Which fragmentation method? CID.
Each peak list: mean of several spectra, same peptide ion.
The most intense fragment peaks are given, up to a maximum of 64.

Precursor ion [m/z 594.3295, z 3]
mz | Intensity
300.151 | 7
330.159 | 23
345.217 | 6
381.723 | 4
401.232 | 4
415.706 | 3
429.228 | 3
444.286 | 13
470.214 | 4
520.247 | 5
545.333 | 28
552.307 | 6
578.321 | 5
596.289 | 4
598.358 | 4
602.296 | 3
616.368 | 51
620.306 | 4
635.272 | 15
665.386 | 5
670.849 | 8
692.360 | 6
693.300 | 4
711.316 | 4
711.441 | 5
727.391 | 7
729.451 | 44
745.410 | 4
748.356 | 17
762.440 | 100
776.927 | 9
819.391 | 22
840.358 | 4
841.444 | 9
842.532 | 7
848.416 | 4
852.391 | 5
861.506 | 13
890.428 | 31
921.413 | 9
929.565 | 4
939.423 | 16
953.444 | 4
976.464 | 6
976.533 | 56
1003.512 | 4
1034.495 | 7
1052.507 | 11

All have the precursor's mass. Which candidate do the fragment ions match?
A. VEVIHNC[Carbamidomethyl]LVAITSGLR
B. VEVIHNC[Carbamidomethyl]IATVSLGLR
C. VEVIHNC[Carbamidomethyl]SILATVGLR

Candidate C, VEVIHNC[Carbamidomethyl]SILATVGLR. The counts of b and y ions that match are 9 for A, 10 for B and 17 for C.

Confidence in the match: 0.99
Fragment annotation: y3 345.217; y4 444.286; b8(2+) 470.214; y5 545.333; b5 578.321; y6-18 598.358; y6 616.368; y12(2+) 670.849; b6 692.360; y7-18 711.441; y13(2+) 727.391; y7 729.451; y14(2+) 776.927; y15(2+) 841.444; y8 842.532; b7 852.391; b8-18 921.413; y9 929.565; b8 939.423; b9-18 1034.495; b9 1052.507